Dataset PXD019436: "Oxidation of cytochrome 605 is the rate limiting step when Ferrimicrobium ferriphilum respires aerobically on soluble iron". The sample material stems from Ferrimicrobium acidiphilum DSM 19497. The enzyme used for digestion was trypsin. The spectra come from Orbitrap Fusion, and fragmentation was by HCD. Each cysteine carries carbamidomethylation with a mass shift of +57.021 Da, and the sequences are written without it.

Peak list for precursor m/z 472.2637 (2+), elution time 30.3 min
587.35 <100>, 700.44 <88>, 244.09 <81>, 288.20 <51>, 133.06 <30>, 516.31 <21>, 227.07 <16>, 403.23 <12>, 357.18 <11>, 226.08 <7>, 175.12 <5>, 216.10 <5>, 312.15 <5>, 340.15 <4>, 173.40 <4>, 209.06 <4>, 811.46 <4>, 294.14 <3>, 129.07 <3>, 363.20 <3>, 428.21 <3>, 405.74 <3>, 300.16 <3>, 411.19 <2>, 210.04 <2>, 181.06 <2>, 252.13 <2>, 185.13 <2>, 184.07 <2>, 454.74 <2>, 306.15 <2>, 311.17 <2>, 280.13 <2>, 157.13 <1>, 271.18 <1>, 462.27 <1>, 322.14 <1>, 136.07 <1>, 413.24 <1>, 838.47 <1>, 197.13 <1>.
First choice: DQIALDLR - 99%
Molecular formula: C40H70N12O14
Calculated mass: 942.5134 Da
Share of listed intensity explained: 85%
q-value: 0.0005
Protein match: Argininosuccinate lyase (argH, A0A0D8FQB4)
Residues: 110-117
Species: Ferrimicrobium acidiphilum
Residues whose order the peaks leave open: D1-Q2
Annotation:
157.13	int IA-28
175.12	y1
185.13	int IA
216.10	a2
226.08	b2-18
227.07	b2-17
244.09	b2
271.18	y2-17
288.20	y2
300.16	int ALD
340.15	b3-17
357.18	b3
403.23	y3
405.74	y7-18(2+)
411.19	b4-17
413.24	int IALD
428.21	b4
516.31	y4
587.35	y5
700.44	y6
811.46	y7-17